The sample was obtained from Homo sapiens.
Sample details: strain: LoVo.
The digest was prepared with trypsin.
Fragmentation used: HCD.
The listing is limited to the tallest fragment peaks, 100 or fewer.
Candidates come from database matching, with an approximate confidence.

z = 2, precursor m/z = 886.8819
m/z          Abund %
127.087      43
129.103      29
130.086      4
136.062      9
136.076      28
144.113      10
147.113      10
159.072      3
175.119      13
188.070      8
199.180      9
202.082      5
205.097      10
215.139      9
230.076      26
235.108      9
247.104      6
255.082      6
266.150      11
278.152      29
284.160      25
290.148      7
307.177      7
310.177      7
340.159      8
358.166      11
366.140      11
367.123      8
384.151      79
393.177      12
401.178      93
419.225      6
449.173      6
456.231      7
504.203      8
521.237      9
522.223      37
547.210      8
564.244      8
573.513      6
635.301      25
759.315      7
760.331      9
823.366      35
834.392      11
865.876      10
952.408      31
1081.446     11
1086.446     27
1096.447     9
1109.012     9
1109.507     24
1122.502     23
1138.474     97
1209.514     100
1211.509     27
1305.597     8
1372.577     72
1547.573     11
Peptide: [+43.0058]-NDKYAGEEGMIEDMK
Probability: 0.70
Alternative assignments: NDK[+43.0058]YAGEEGMIEDMK (0.30)
Too few site-determining ions to place the modification firmly.
From protein: Protein polybromo-1 (PBRM1, Q86U86) | Taxon: Homo sapiens | Measured neutral mass: 1771.749 Da
What each peak is, assuming the first: 129.103 [y1-H2O] | 130.086 [y1-NH3] | 136.076 [Imm-Y] | 147.113 [y1] | 235.108 [internal-YA] | 278.152 [y2] | 384.151 [b3-NH3] | 393.177 [y3] | 401.178 [b3] | 504.203 [b9++] | 522.223 [y4] | 547.210 [b4-NH3] | 564.244 [b4] | 635.301 [y5] | 823.366 [y7] | 952.408 [y8] | 1081.446 [y9] | 1138.474 [y10] | 1209.514 [y11] | 1372.577 [y12]